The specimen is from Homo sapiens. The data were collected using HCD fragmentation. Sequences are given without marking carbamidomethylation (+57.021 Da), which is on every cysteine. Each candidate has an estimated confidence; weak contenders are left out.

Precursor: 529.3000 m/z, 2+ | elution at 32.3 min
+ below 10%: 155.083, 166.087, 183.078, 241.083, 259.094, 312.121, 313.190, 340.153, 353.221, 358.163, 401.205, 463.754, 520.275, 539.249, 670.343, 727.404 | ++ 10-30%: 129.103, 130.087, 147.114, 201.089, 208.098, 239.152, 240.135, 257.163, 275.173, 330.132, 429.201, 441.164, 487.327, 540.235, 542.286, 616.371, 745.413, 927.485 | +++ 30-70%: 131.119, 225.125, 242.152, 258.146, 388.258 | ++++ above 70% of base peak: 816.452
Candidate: IQAEEVLQK
Posterior probability: 99%
Mods: none
Monoisotopic mass: 1056.5815 Da
Share of listed intensity explained: 78%
Protein match: Guanylate-binding protein 5 (GBP5, Q96PP8)
Residues: 453-461
Marked peaks: [(816.452, "y7"), (242.152, "b2"), (225.125, "b2-NH3"), (388.258, "y3"), (258.146, "y2-NH3"), (487.327, "y4"), (275.173, "y2"), (927.485, "y8-NH3"), (429.201, "AEEV internal"), (129.103, "y1-H2O"), (330.132, "AEE internal"), (257.163, "y2-H2O"), (745.413, "y6"), (616.371, "y5"), (201.089, "AE internal"), (147.114, "y1"), (130.087, "y1-NH3"), (358.163, "EEV internal"), (241.083, "EE-H2O internal"), (259.094, "EE internal"), (340.153, "EEV-H2O internal"), (312.121, "AEE-H2O internal"), (463.754, "y8-H2O²⁺"), (670.343, "b6"), (313.190, "b3"), (727.404, "y6-H2O"), (183.078, "AE-H2O internal")]